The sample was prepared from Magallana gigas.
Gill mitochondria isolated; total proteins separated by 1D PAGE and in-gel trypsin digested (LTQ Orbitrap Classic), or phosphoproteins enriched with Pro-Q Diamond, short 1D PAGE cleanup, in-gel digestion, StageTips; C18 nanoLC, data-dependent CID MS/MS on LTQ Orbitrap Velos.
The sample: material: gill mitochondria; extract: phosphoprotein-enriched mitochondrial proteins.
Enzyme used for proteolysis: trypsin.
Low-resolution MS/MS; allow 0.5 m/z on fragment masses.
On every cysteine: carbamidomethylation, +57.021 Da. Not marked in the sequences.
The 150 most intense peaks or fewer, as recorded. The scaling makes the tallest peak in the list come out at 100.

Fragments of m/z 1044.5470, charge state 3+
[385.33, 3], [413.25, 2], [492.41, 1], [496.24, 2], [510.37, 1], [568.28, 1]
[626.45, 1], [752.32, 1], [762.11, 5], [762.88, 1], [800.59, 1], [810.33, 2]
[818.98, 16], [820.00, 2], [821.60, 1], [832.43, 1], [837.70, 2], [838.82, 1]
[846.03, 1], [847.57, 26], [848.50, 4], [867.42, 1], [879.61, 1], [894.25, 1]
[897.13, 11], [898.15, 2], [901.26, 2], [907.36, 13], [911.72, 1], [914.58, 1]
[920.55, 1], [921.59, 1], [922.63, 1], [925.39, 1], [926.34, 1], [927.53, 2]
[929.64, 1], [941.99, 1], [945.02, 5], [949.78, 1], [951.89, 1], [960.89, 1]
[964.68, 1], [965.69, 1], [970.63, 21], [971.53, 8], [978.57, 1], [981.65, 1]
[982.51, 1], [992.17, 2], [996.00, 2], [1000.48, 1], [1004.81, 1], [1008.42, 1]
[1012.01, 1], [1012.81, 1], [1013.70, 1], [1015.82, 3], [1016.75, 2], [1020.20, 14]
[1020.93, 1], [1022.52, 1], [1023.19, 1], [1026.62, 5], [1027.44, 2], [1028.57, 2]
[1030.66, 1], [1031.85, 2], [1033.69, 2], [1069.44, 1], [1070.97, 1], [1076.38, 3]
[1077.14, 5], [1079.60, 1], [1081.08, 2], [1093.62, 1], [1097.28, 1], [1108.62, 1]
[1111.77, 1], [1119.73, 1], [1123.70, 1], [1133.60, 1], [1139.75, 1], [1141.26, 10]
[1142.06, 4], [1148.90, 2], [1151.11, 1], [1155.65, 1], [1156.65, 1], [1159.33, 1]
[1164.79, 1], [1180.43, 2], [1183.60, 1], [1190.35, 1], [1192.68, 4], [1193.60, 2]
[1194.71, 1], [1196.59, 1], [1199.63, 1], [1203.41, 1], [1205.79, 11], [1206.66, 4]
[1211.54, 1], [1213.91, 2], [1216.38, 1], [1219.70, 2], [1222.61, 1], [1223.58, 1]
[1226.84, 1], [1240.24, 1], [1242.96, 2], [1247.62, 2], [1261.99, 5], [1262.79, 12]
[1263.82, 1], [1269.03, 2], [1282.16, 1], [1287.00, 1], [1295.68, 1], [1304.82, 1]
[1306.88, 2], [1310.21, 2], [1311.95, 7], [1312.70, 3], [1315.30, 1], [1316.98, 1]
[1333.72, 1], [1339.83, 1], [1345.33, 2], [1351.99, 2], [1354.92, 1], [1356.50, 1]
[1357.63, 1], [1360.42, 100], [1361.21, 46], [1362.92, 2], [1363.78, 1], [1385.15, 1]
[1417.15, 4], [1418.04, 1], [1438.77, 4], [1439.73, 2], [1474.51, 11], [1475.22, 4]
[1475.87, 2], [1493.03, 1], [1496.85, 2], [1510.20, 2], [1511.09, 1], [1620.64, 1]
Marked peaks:
762.11 → y13²⁺
818.98 → y14²⁺ +N
847.57 → y15²⁺ +G
897.13 → y16²⁺ +V
970.63 → y17²⁺ +F
1020.20 → y18²⁺ +V
1141.26 → y20²⁺ +EL
1205.79 → y21²⁺ +E
1261.99 → y22²⁺ +L
1360.42 → y24²⁺ +PV
907.36 → y24³⁺
945.02 → y25³⁺ +L
1474.51 → y26²⁺ +D
1192.68 → b11
1438.77 → b13 +FV
385.33 → a4
1193.60 → b11 iso1
1439.73 → b13 iso1
Candidate: LADLPVLEELVFVGNPLEEKETAEGTYR
Reliability: secure
PTMs: none | Molecular formula: C141H223N33O47 | Bonds covered: 12 of 27 | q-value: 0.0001